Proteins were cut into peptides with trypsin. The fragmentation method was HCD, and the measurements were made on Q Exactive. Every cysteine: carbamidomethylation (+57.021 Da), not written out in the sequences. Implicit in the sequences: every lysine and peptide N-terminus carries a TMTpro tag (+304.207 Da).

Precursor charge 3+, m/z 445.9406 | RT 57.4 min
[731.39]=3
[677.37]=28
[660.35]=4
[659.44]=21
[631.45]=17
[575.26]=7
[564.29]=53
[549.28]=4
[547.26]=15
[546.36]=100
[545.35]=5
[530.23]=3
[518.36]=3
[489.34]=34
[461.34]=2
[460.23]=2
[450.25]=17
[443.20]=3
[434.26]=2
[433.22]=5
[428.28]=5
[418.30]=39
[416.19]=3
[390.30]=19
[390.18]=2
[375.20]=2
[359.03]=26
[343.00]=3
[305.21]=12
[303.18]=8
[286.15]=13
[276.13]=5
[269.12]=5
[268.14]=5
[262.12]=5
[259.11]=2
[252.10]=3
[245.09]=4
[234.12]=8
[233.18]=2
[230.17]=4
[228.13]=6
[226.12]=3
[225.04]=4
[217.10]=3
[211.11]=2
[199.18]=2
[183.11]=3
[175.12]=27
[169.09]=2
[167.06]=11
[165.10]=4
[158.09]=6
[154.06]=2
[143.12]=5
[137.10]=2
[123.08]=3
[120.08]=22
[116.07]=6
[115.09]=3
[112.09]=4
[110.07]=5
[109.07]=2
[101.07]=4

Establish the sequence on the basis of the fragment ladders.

With m/z 445.9406 and charge 3+, the precursor has a neutral mass of 1334.800 Da.

y series, read from the C-terminus, beginning at water plus a proton (19.018):
y1 175.12: +156.10 = R
y2 303.18: +128.06 = Q
y3 450.25: +147.07 = F
y4 564.29: +114.04 = N
y5 677.37: +113.08 = L/I
What is left from the last y ion to MH+: 658.44 = an unassigned stretch

b ladder from the N-terminus, baseline proton = 1.007:
b1 418.30: +417.29 = L/I with the terminal +304.21
b2 489.34: +71.04 = A
b3 546.36: +57.02 = G
b4 659.44: +113.08 = L/I

The sequence assigned to this spectrum is LAGIINFQR, and its computed mass is 1334.800 Da. The steps do not tell L from I, so the letters chosen there are not shown by the ladders.

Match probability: 99%
Peak annotations:
- 175.12: y1+
- 303.18: y2+
- 450.25: y3+
- 564.29: y4+
- 677.37: y5+
- 418.30: b1+
- 489.34: b2+
- 546.36: b3+
- 659.44: b4+
- 158.09: y1-NH3+
- 286.15: y2-NH3+
- 433.22: y3-NH3+
- 547.26: y4-NH3+
- 660.35: y5-NH3+
- 390.30: a1+
- 461.34: a2+
- 518.36: a3+
- 631.45: a4+
- 228.13: IN internal
- 234.12: NF-CO internal
- 262.12: NF internal
- 276.13: FQ internal
- 375.20: INF internal
- 390.18: NFQ internal
- 101.07: imm(Q)
- 112.09: imm(R-NH3)
- 120.08: imm(F)
- 305.21: tag ion